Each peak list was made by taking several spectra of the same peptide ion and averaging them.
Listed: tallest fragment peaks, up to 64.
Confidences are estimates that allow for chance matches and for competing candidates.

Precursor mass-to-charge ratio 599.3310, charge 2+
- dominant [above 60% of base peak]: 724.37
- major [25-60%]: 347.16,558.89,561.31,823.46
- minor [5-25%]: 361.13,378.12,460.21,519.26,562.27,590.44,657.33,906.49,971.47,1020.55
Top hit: LNM[Oxidation]VYTLLSK
Conf.: almost certain, 99%
Modifications: oxidation on M3; Theoretical neutral mass: 1196.6475 Da; Share of listed intensity explained: 68%; Cleavages seen: 4 of 9; Order not fixed by the main ion series: L1-M3, L7-K10
Peaks accounted for: 347.16: y3+ or a3+, 460.21: y4+, 561.31: y5+, 562.27: y5+ iso1, 590.44: prec-H2O++, 724.37: y6+, 823.46: y7+

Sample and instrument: Derived from Zea mays. How were the ions fragmented? By HCD. Fragment masses are of low resolution, good to about 0.5 m/z.